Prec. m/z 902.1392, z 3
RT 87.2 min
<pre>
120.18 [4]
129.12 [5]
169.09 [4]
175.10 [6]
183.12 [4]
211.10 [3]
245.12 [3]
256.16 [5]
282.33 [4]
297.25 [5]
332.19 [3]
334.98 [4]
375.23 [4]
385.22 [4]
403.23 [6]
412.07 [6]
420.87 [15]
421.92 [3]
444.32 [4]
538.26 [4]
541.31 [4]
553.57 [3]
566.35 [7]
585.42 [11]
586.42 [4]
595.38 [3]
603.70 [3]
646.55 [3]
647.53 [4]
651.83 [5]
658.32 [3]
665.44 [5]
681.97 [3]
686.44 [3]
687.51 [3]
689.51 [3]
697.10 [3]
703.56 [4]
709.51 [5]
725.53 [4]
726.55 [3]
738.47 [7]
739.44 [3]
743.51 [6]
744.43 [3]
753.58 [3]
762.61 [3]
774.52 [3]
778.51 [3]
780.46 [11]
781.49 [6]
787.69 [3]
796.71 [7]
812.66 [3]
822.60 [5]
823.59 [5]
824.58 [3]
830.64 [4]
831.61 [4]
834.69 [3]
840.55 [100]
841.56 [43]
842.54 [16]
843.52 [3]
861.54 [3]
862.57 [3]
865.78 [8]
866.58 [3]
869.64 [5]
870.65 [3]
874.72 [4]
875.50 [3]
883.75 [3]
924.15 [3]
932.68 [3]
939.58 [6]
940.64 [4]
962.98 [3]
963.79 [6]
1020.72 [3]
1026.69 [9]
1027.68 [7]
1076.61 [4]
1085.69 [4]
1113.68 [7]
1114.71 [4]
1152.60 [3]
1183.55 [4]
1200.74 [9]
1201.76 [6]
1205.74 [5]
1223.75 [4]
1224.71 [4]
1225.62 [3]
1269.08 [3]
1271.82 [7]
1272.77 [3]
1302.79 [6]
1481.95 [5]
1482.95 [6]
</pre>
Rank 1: APSFYVDPAKFPLASSSVPGTPLAER [very high]
Modified residues: none | Calculated mass: 2703.3908 Da | Bonds covered: 17 of 25 | Neutral mass: 2703.396 Da | Residues whose order the peaks leave open: A1-P2, P8-K10, P12-L13, P22-R26
Interpreted peaks: 120.18 -> F immonium; 169.09 -> b2+; 256.16 -> b3+; 403.23 -> b4+; 420.87 -> y8++; 566.35 -> b5+; 585.42 -> y5+; 586.42 -> y5+ isotope; 665.44 -> b6+; 686.44 -> y6+; 725.53 -> y7-H2O+; 743.51 -> y7+; 744.43 -> y7+ isotope; 780.46 -> b7+; 781.49 -> b7+ isotope; 840.55 -> y8+; 841.56 -> y8+ isotope; 939.58 -> y9+; 940.64 -> y9+ isotope; 1020.72 -> y20++; 1026.69 -> y10+; 1027.68 -> y10+ isotope; 1076.61 -> b10+; 1113.68 -> y11+; 1114.71 -> y11+ isotope; 1200.74 -> y12+; 1201.76 -> y12+ isotope; 1223.75 -> b11+; 1224.71 -> b11+ isotope; 1271.82 -> y13+; 1272.77 -> y13+ isotope; 1481.95 -> y15+; 1482.95 -> y15+ isotope

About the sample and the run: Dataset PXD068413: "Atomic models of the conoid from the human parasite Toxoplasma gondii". The sample under study is from Toxoplasma gondii. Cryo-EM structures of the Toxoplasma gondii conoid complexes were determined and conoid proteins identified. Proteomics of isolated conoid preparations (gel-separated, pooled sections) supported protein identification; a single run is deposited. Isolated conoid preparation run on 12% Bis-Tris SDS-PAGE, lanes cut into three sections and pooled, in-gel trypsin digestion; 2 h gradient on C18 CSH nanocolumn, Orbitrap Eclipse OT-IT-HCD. The digest was prepared with trypsin. Acquisition instrument: Orbitrap Eclipse. Fragment m/z values are accurate only to about 0.5.